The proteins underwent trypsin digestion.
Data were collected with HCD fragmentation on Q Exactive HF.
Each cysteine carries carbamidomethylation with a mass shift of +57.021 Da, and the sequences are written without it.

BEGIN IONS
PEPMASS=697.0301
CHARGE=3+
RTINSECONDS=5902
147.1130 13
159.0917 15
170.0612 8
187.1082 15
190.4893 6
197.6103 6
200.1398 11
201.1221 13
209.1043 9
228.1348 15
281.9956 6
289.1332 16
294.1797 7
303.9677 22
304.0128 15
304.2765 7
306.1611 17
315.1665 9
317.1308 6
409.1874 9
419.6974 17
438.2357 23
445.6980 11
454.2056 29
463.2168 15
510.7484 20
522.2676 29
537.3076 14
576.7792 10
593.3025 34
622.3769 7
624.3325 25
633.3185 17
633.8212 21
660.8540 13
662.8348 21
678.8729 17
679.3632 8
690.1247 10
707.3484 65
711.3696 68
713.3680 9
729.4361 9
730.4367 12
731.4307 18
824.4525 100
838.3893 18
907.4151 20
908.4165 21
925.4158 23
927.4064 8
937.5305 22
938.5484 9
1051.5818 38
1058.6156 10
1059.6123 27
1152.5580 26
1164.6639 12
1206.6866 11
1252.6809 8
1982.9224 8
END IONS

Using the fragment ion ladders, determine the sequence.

The neutral mass calculated from the precursor m/z 697.0301 and charge 3+ is 2088.068 Da.

y ladder (C-terminus first), start = water + proton (19.018):
y1 147.1130: +128.0952 = K
y2 294.1797: +147.0667 = F
y4 438.2357: +144.0560 = a gap consistent with G + S
y5 537.3076: +99.0719 = V
y6 624.3325: +87.0249 = S
y7 711.3696: +87.0371 = S
y8 824.4525: +113.0829 = L/I
y9 937.5305: +113.0780 = L/I
y10 1051.5818: +114.0513 = N
y11 1164.6639: +113.0821 = L/I
What remains between the final y ion and the whole peptide (MH+)? 924.41 = unidentified residues

The b-ion series, read from the N-terminus, with a start of 1.007 (one proton):
b2 209.1043: +208.0970 = a gap consistent with A + H
b4 409.1874: +200.0831 = a gap consistent with A + E
b5 522.2676: +113.0802 = L/I
b6 593.3025: +71.0349 = A
b7 707.3484: +114.0459 = N
b8 838.3893: +131.0409 = M
b9 925.4158: +87.0265 = S
b11 1152.5580: +227.1422 = a gap consistent with A + R, or L/I + N, or Q + V

What the steps support is (208.0970 Da)(200.0831 Da)LANMSLNLLSSV(144.0560 Da)FK; they leave the rest open. Read L as L or I.

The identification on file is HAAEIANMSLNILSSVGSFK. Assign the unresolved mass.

- HA: calculated 208.096, observed 208.0970
- AE: calculated 200.080, observed 200.0831
- GS: calculated 144.053, observed 144.0560
Its calculated mass is 2088.067 Da, and the precursor gives 2088.068.

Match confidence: 99%
Peak labels: {"y_1": 147.1130, "y_2": 294.1797, "y_4": 438.2357, "y_5": 537.3076, "y_6": 624.3325, "y_7": 711.3696, "y_8": 824.4525, "y_9": 937.5305, "y_10": 1051.5818, "y_11": 1164.6639, "b_2": 209.1043, "b_4": 409.1874, "b_5": 522.2676, "b_6": 593.3025, "b_7": 707.3484, "b_8": 838.3893, "b_8^2": 419.6974, "b_9": 925.4158, "b_9^2": 463.2168, "b_11": 1152.5580, "b_11^2": 576.7792, "b_12^2": 633.3185, "b_9-H2O": 907.4151, "b_9-H2O^2": 454.2056, "b_10-H2O^2": 510.7484, "internal-SV": 187.1082, "internal-LN-CO": 200.1398, "internal-SL": 201.1221, "internal-LN": 228.1348, "internal-SLN": 315.1665, "internal-ANM": 317.1308, "b_12^2 M+1": 633.8212, "b_9-H2O M+1": 908.4165}